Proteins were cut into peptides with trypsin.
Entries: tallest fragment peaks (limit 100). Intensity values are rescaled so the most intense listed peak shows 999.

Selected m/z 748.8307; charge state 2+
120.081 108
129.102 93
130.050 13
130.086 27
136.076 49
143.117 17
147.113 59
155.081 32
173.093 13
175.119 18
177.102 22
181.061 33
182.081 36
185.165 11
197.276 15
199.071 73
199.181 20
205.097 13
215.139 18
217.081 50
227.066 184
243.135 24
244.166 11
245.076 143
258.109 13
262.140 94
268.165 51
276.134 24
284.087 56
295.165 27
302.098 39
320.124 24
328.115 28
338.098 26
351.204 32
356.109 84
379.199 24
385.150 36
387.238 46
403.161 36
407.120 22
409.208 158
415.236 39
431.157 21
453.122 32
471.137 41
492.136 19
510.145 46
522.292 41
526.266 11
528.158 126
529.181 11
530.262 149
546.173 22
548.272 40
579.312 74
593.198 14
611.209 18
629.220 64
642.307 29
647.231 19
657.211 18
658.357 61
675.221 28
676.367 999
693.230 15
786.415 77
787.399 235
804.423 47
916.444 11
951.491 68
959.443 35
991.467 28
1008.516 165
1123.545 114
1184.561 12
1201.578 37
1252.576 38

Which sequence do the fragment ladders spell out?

Charge 2+ and m/z 748.8307 put the neutral mass of the precursor at 1495.647 Da.

Starting from water plus a proton (19.018), the y series reads from the C-terminus:
y1 147.113: +128.095 = K
y2 262.140: +115.027 = D
y3 409.208: +147.068 = F
y4 522.292: +113.084 = L/I
y5 579.312: +57.020 = G
y6 676.367: +97.055 = P
y7 804.423: +128.056 = Q
y8 951.491: +147.068 = F
y9 1008.516: +57.025 = G
y10 1123.545: +115.029 = possibly D
y11 1252.576: +129.031 = E
MH+ minus the last y ion: 244.08 = a gap that fits D + E, or M(+15.99) + P (order open)

The b-ion series, read from the N-terminus, with a start of 1.007 (one proton):
b2 245.076: +244.069 = a gap that fits D + E, or M(+15.99) + P (order open)
b(n) 546.173: +301.097 = a gap that fits D + W (order open)
b(n) 693.230: +147.057 = F

Putting the steps together: [244.069]E[115.029]GFQPGLFDK. This is not a full sequence. Any L could be I.

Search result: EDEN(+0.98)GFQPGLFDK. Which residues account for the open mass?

244.069: ED, 244.070 by calculation
115.029: N(+0.98), 115.027 by calculation
Whole peptide: calculated 1495.647 Da, measured 1495.647.

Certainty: 99%
Peak labels:
mz,ion
120.081,imm. F
129.102,y1-18
130.086,y1-17
147.113,y1
155.081,internal PG
177.102,internal GF-28
205.097,internal GF
217.081,a2
227.066,b2-18
245.076,b2
262.140,y2
268.165,internal PGL
276.134,internal FQ
284.087,internal EN(+0.98)G-18
302.098,internal EN(+0.98)G
320.124,internal N(+0.98)GF
356.109,b3-18
409.208,y3
415.236,internal PGLF
471.137,b4-18
522.292,y4
528.158,b5-18
530.262,internal PGLFD
546.173,b5
579.312,y5
658.357,y6-18
675.221,b6-18
676.367,y6
693.230,b6
786.415,y7-18
787.399,y7-17
804.423,y7
951.491,y8
1008.516,y9
1123.545,y10
1252.576,y11